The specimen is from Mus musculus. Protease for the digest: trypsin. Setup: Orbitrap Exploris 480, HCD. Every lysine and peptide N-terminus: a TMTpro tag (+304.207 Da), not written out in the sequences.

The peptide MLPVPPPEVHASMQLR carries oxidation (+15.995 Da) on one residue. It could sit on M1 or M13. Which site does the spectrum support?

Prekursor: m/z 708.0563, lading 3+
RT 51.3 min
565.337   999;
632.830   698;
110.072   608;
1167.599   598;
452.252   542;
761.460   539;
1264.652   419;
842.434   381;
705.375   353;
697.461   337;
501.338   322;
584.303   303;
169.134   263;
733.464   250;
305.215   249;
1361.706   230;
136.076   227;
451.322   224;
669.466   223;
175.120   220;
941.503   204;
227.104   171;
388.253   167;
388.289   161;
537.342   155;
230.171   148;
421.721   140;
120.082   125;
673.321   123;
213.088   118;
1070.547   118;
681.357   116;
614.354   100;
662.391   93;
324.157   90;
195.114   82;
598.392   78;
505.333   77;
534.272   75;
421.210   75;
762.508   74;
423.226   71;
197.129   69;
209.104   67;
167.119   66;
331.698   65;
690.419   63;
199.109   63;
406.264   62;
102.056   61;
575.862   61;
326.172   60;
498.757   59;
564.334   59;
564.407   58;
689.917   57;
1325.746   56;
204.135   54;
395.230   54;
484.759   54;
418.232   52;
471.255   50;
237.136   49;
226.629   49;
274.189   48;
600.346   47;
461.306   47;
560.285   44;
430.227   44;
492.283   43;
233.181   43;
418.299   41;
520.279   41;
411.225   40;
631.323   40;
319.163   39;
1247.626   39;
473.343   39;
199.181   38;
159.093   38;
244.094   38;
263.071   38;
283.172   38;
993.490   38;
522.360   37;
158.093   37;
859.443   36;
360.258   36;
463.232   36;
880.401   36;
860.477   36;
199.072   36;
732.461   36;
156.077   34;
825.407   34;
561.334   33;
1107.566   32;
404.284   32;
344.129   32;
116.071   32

M1 is the modified position, so the peptide reads M[+15.9949]LPVPPPEVHASMQLR. b2 at 565.337, y11 2+ at 632.830 and y10 at 1167.599 will fit M1 but will not fit M13.

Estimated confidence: very high, 99%
Peak identities: 175.120 [y1] | 705.375 [y6] | 842.434 [y7] | 421.721 [y7 2+] | 941.503 [y8] | 471.255 [y8 2+] | 1070.547 [y9] | 1167.599 [y10] | 584.303 [y10 2+] | 1264.652 [y11] | 632.830 [y11 2+] | 1361.706 [y12] | 681.357 [y12 2+] | 452.252 [b1] | 565.337 [b2] | 662.391 [b3] | 761.460 [b4] | 158.093 [y1-NH3] | 825.407 [y7-NH3] | 1247.626 [y11-NH3] | 501.338 [b2-CH4SO] | 598.392 [b3-CH4SO] | 697.461 [b4-CH4SO] | 537.342 [a2] | 733.464 [a4] | 167.119 [int(PP-CO)] | 169.134 [int(PV-CO)] | 195.114 [int(PP)] | 197.129 [int(PV)] | 199.109 [int(PE-CO)] | 209.104 [int(HA)] | 227.104 [int(PE)] | 237.136 [int(VH)] | 324.157 [int(PPE)] | 326.172 [int(PEV)] | 421.210 [int(PPPE)] | 423.226 [int(PPEV)] | 463.232 [int(PEVH)] | 520.279 [int(PPPEV)] | 534.272 [int(PEVHA)] | 560.285 [int(PPEVH)] | 631.323 [int(PPEVHA)] | 102.056 [imm E] | 110.072 [imm H] | 305.215 [whole tag]